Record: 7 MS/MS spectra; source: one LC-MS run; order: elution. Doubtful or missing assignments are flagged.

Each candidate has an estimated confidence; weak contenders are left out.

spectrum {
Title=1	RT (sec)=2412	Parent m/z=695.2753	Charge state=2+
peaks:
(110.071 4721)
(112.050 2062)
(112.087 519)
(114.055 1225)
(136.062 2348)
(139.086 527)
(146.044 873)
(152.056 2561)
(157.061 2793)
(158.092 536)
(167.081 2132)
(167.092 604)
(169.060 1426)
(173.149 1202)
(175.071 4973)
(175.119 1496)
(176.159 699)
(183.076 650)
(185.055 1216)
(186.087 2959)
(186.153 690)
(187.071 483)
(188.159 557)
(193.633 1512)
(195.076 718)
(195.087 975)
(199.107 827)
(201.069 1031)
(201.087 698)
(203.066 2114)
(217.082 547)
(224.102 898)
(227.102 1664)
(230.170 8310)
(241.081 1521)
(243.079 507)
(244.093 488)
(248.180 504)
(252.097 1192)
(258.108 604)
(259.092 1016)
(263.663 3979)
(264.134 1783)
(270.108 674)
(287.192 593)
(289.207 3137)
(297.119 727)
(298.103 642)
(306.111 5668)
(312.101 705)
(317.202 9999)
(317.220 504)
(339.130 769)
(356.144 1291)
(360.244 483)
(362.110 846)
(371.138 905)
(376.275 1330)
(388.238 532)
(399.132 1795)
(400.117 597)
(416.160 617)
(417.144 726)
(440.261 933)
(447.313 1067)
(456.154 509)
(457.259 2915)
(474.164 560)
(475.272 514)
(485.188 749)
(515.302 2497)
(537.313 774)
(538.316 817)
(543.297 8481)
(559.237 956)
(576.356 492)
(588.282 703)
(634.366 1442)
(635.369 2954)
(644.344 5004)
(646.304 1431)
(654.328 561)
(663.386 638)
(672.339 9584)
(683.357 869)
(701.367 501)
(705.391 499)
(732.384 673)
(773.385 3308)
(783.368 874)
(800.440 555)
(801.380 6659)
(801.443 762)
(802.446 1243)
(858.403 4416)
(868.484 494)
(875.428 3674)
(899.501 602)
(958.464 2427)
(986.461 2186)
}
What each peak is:
b1 317.202
b4 672.339
b3 543.297
intact tag 230.170
b5 801.380
y3-H3PO4 306.111
a4 644.344
y2-H3PO4 175.071
b6 858.403
a5 773.385
a1 289.207
a3 515.302
a7 958.464
b7 986.461
int PEE 356.144
b5-H2O 783.368
int PEEE 485.188
b4-H2O 654.328
Match: [+229.1629]-SPEEEGQMS[+79.9663]S (confidence 0.80) / [+229.1629]-SPEEEGQMSS[+79.9663] (confidence 0.20)
Species: Homo sapiens

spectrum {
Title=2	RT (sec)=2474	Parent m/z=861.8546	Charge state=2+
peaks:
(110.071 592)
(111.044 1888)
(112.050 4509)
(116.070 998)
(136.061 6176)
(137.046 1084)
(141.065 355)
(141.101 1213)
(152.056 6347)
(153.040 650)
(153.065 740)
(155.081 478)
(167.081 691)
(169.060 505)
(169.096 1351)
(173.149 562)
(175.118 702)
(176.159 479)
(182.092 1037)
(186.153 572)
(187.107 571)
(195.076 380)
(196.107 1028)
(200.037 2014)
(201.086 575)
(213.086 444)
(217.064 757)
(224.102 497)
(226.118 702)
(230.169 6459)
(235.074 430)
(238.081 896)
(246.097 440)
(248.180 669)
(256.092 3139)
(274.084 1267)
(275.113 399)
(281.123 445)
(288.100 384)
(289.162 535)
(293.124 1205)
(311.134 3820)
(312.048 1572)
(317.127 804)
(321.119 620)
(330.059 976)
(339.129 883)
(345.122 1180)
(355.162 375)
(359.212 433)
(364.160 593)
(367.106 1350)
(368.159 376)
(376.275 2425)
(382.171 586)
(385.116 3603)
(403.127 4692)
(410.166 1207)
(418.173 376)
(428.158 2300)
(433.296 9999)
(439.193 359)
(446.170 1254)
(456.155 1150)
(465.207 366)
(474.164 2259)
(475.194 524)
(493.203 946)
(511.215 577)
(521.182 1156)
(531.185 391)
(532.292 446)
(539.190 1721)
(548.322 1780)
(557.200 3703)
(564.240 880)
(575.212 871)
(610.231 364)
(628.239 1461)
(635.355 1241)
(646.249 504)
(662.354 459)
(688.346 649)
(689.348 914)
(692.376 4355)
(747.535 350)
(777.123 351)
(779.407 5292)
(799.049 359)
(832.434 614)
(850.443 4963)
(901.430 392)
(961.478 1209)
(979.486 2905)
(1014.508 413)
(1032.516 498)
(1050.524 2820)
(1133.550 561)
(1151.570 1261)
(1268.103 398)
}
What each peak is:
y2 433.296
intact tag 230.169
y6 779.407
y7 850.443
b4-H3PO4 403.127
y5 692.376
b3-H3PO4 256.092
y8 979.486
y9 1050.524
y1 376.275
b5-H3PO4 474.164
y3 548.322
y10 1151.570
y4 635.355
y8-H2O 961.478
b6-H3PO4 575.212
y7-H2O 832.434
y10-H2O 1133.550
b2-H2O 169.060
b7-H3PO4 646.249
y9-H2O 1032.516
Match: [+42.0106]-SGS[+79.9663]M[+15.9949]ATAEASGSDGK[+229.1629] (confidence 0.65) / [+42.0106]-S[+79.9663]GSM[+15.9949]ATAEASGSDGK[+229.1629] (confidence 0.30)
Species: Homo sapiens

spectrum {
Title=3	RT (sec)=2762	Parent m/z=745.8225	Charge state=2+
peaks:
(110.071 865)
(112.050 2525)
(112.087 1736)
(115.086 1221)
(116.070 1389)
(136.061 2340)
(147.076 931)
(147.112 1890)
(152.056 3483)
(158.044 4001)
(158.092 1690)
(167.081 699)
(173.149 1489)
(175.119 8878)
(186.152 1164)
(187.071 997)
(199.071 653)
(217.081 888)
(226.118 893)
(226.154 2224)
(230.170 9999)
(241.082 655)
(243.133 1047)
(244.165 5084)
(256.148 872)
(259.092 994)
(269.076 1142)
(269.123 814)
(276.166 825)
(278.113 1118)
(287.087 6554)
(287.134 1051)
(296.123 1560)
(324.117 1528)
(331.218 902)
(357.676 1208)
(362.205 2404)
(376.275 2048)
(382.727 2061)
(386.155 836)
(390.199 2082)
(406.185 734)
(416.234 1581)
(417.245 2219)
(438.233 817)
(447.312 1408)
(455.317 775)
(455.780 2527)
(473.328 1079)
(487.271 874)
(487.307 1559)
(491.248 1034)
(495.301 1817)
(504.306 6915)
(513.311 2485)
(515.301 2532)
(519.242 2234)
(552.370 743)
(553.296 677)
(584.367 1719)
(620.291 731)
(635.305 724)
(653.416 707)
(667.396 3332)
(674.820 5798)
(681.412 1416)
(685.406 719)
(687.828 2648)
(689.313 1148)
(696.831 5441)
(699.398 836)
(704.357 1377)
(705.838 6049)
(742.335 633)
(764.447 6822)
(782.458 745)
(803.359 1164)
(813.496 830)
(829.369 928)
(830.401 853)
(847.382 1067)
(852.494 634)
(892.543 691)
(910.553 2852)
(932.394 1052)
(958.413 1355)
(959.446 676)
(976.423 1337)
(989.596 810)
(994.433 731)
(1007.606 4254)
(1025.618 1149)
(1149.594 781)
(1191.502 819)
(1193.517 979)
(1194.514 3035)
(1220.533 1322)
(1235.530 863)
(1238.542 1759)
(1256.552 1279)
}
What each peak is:
intact tag 230.170
y1 175.119
precursor-H3PO4++ 696.831
a1 362.205
b2 519.242
y3 417.245
b1 390.199
immonium R-NH3 112.087
y1-NH3 158.092
y6 704.357
b7-H3PO4 976.423
b4-H3PO4 689.313
b6-H3PO4 847.382
y2-NH3 287.134
a2 491.248
b3 620.291
Match: [+229.1629]-C[+57.0215]ETS[+79.9663]ASELER (confidence 0.95)
Modifications: a TMT 6/10/11-plex tag on the N-terminus, carbamidomethylation on C1 and phosphorylation on S4
Calculated mass: 1489.6323 Da
Cleavages seen: 6 of 9
Species: Homo sapiens

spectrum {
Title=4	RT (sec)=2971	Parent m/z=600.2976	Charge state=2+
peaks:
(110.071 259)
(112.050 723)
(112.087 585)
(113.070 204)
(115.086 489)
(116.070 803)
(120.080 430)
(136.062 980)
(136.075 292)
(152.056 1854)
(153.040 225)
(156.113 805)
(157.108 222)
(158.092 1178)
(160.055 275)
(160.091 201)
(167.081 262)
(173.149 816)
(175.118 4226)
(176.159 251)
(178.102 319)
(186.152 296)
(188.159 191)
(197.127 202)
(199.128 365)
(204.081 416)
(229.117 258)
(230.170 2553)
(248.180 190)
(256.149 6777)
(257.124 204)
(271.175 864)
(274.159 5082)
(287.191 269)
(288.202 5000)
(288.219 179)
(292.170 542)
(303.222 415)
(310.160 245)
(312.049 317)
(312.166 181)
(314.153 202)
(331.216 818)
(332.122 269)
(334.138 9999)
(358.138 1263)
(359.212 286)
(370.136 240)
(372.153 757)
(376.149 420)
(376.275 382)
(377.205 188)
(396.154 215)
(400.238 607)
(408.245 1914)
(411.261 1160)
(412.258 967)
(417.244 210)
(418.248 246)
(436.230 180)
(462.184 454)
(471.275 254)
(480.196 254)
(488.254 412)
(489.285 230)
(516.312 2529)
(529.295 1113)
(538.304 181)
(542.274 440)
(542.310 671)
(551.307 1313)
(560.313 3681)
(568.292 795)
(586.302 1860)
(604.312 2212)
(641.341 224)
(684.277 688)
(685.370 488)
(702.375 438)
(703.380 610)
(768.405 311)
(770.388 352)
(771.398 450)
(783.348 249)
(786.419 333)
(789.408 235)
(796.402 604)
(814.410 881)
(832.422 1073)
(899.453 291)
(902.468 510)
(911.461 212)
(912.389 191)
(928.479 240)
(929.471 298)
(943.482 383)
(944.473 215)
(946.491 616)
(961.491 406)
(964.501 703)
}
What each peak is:
y2 288.202
y1 175.118
intact tag 230.170
y4 516.312
b4-H3PO4 586.302
precursor-H3PO4++ 551.307
y1-NH3 158.092
b6-H3PO4 814.410
y2-NH3 271.175
b1 331.216
b4 684.277
b2-H3PO4 400.238
immonium R-NH3 112.087
b5-H3PO4 685.370
y7-H3PO4 771.398
y6 702.375
a1 303.222
b3-H3PO4 471.275
b5 783.348
y1-H2O 157.108
y3 417.244
b6 912.389
Match: [+229.1629]-TS[+79.9663]ADVEIR (confidence 0.98)
Modifications: a TMT 6/10/11-plex tag on the N-terminus and phosphorylation on S2
Calculated mass: 1198.5798 Da
Cleavages seen: 6 of 7
Species: Homo sapiens

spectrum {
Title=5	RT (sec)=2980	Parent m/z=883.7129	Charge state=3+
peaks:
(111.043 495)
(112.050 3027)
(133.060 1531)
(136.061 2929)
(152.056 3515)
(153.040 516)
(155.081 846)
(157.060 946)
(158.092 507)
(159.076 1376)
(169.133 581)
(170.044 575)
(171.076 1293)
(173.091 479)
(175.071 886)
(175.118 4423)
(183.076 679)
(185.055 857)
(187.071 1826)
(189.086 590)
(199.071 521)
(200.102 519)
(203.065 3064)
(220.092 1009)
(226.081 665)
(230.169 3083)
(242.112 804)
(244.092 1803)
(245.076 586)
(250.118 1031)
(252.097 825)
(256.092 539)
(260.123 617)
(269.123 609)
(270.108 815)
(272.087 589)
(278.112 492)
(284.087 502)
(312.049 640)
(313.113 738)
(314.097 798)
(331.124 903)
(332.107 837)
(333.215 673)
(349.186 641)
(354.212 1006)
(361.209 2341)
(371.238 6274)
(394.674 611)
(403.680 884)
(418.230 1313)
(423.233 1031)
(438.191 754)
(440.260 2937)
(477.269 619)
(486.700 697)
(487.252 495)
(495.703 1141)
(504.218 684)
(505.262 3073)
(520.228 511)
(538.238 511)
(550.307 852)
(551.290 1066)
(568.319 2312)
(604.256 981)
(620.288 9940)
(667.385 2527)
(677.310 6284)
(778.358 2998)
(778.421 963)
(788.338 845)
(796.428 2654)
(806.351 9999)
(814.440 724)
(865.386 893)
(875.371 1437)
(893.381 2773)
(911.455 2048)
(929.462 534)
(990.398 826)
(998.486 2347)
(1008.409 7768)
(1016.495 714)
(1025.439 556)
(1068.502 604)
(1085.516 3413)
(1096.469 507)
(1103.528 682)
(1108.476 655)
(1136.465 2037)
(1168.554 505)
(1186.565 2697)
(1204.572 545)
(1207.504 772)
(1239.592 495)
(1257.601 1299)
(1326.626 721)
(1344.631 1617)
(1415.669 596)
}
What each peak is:
b6 806.351
b4 620.288
b8 1008.409
b5 677.310
y3 371.238
y1 175.118
y10-H3PO4 1085.516
intact tag 230.169
b3 505.262
int SD 203.065
a6 778.358
y4-H3PO4 440.260
b7 893.381
y11-H3PO4 1186.565
y7-H3PO4 796.428
y6-H3PO4 667.385
y9-H3PO4 998.486
b1 361.209
y5-H3PO4 568.319
y8-H3PO4 911.455
b9 1136.465
int GE 187.071
int DQ 244.092
y13-H3PO4 1344.631
b7-H2O 875.371
int AS 159.076
b2 418.230
y12-H3PO4 1257.601
int TS-H2O 171.076
y3-NH3 354.212
int SS-H2O 157.060
int SDQ 331.124
a7 865.386
int SS 175.071
int SD-H2O 185.055
int AT-H2O 155.081
b6-H2O 788.338
int ESD 332.107
b8-H2O 990.398
int SAT-H2O 242.112
int ESD-H2O 314.097
b10 1207.504
int SDQ-H2O 313.113
a1 333.215
a9 1108.476
a3 477.269
int SAT 260.123
y14-H3PO4 1415.669
int TS 189.086
int DE 245.076
int QA 200.102
y4-H2O 520.228
y4 538.238
y9 1096.469
y1-NH3 158.092
b3-H2O 487.252
int AT 173.091
Match: [+229.1629]-MGSDGESDQASATSSDEVQS[+79.9663]PVR (confidence 0.99)
Modifications: a TMT 6/10/11-plex tag on the N-terminus and phosphorylation on S20
Calculated mass: 2648.1112 Da
Cleavages seen: 14 of 22
Species: Homo sapiens

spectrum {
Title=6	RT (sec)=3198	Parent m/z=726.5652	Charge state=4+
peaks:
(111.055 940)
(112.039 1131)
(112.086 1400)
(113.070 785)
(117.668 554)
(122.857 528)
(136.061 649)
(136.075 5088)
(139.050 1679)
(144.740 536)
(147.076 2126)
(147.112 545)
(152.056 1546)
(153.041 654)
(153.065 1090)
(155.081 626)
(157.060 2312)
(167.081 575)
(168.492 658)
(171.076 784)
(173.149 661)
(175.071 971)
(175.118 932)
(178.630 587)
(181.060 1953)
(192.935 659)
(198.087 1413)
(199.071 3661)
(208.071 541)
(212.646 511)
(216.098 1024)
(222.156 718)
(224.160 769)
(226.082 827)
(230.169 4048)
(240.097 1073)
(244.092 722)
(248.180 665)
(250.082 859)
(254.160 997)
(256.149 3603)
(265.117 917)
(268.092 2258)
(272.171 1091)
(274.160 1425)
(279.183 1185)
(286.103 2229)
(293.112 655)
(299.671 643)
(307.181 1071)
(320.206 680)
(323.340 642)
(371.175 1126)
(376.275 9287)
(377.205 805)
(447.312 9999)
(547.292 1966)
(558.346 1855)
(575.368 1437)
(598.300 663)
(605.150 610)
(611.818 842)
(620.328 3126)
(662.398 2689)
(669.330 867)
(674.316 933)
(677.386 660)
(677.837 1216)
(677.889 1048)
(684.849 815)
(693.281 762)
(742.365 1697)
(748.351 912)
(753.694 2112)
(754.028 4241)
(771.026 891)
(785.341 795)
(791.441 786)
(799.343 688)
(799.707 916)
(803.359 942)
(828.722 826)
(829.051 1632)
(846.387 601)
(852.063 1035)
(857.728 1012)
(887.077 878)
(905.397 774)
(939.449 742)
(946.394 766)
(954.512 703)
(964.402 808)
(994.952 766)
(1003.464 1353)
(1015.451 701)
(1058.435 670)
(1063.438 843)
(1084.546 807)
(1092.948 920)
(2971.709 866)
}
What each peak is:
y2 447.312
y1 376.275
immonium Y 136.075
y16+++ isotope 754.028
intact tag 230.169
b2-H2O 199.071
y8++ 620.328
y4 662.398
b3-H2O 286.103
y16+++ 753.694
y3-NH3 558.346
y10++ 742.365
y3 575.368
immonium R-NH3 112.086
y14++ 1003.464
y9++ 677.837
y9-NH3++ 669.330
y8-NH3++ 611.818
y5 791.441
y2++ 224.160
y14-NH3++ 994.952
y6 954.512
Match: [+42.0106]-SSSSSS[+79.9663]PRETYEEDREYESQAK[+229.1629] (confidence 0.40) / [+42.0106]-SS[+79.9663]SSSSPRETYEEDREYESQAK[+229.1629] (confidence 0.20) / [+42.0106]-S[+79.9663]SSSSSPRETYEEDREYESQAK[+229.1629] (confidence 0.15) / [+42.0106]-SSSSS[+79.9663]SPRETYEEDREYESQAK[+229.1629] (confidence 0.05)
Species: Homo sapiens

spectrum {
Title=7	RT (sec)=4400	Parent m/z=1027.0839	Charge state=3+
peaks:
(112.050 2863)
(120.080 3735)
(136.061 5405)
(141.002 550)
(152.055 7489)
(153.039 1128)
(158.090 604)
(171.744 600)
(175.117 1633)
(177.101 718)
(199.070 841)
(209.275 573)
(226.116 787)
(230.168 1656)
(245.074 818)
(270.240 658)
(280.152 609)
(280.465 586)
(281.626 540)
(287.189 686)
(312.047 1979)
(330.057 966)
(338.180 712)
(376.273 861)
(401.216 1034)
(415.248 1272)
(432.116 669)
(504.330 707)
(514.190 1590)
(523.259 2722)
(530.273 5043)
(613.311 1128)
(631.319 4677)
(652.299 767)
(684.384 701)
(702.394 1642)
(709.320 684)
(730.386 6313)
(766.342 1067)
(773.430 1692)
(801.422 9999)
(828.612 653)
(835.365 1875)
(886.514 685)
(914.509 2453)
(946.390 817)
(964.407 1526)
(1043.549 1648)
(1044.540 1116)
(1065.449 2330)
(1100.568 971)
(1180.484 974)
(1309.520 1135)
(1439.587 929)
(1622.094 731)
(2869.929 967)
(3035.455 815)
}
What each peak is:
b6 801.422
b5 730.386
b3 530.273
b4 631.319
immonium F 120.080
y4 523.259
b7 914.509
y10-H3PO4 1065.449
y8-H3PO4 835.365
a6 773.430
intact tag 230.168
b8 1043.549
a5 702.394
y1 175.117
y9-H3PO4 964.407
b2 415.248
y12-H3PO4 1309.520
b4-H2O 613.311
y7 766.342
y11-H3PO4 1180.484
b9 1100.568
int DE 245.074
y5 652.299
y2 338.180
b1 287.189
a7 886.514
y6 709.320
y1-NH3 158.090
Match: [+229.1629]-GQDTVAIEGFT[+79.9663]DEEDTES[+79.9663]GGEGQYR (confidence 0.98)
Modifications: a TMT 6/10/11-plex tag on the N-terminus, phosphorylation on T11 and phosphorylation on S18
Calculated mass: 3078.2219 Da
Cleavages seen: 15 of 24
Species: Homo sapiens

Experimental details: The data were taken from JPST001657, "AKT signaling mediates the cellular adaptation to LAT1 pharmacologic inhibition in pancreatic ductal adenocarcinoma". The sample derives from Homo sapiens. Proteins were subjected to digestion with trypsin. The instrument used was Q Exactive.